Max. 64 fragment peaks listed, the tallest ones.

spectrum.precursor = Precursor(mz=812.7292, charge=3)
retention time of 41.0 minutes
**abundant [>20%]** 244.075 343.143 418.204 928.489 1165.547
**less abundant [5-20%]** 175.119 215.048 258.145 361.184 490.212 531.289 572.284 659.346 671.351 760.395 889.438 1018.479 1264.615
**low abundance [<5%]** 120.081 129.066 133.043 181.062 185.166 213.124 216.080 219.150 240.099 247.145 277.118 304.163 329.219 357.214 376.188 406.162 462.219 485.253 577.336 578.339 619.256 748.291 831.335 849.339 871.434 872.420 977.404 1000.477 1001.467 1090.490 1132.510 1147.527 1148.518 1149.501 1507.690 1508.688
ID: ALSADVLGRC(+57.02)Q(+0.98)VFEETQIGGER, low; or ALSADVLGR(+0.98)C(+57.02)QVFEETQIGGER, very low; or ALSADVLGRC(+57.02)QVFEETQIGGER with an M+1 precursor, very low
Matched peaks (best match): immonium F = 120.081, immonium C(cam) = 133.043, y1 = 175.119, y2 = 304.163, y3 = 361.184, Q(+0.98)VF internal = 376.188, FEE internal = 406.162, y4 = 418.204, y5 = 531.289, y6 = 659.346, y7 = 760.395, y8-H2O = 871.434, y8 = 889.438, y9-H2O = 1000.477, y9 = 1018.479, y10-H2O = 1147.527, y10-NH3 = 1148.518, y10 = 1165.547, y11 = 1264.615

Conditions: Derived from Homo sapiens. Ion dissociation was performed by HCD.